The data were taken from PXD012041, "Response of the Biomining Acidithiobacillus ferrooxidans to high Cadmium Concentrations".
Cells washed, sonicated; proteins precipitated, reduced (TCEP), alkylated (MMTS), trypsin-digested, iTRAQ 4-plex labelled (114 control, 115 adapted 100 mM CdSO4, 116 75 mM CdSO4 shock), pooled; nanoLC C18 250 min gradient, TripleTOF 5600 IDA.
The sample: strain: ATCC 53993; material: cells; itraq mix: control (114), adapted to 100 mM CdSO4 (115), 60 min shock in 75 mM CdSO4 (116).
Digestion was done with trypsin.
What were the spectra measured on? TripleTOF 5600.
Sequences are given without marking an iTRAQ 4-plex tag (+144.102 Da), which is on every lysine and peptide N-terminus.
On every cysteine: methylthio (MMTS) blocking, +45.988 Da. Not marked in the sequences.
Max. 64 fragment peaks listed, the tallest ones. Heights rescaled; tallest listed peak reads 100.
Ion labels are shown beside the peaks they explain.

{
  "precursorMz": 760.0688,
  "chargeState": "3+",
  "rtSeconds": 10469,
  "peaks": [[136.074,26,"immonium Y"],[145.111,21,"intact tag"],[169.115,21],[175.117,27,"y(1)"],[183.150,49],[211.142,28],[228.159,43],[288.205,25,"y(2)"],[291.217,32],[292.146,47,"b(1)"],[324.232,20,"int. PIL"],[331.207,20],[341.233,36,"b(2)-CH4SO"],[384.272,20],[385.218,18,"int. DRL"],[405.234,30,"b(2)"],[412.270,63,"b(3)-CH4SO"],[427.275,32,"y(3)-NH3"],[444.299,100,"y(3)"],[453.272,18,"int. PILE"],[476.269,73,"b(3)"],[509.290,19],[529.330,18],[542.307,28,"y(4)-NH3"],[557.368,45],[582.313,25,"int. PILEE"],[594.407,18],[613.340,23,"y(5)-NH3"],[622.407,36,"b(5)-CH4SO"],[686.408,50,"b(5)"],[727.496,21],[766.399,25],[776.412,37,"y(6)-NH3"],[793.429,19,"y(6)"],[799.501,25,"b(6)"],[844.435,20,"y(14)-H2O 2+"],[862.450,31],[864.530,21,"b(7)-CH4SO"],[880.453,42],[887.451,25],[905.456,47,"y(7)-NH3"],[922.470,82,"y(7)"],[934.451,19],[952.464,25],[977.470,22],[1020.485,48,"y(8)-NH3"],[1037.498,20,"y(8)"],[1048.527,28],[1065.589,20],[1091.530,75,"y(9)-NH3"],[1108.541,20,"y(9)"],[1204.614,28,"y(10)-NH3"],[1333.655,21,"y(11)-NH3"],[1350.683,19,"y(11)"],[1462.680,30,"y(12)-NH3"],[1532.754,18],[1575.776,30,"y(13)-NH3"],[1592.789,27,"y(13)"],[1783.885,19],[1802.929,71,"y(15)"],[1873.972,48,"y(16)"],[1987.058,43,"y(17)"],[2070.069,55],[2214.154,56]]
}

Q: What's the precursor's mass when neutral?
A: 2277.185 Da, which is the difference m/z − 1.00728 multiplied by 3.

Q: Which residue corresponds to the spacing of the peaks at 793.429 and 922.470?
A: The observed gap, 129.041, agrees with the residue mass of glutamate (E), 129.043.

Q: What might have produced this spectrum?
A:
- M(ox)IAPILEEIADEYADRLR (prob. 0.99)

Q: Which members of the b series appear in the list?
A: b1, b2, b3, b5 and b6.

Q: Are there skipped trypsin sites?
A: It contains 1, located after R16.

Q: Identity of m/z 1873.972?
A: That peak, m/z 1873.972, is y(16): the last 16 residues (APILEEIADEYADRLR), charge 1+.

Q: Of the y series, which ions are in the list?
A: y1, y2, y3, y6, y7, y8, y9, y11, y13, y15, y16 and y17.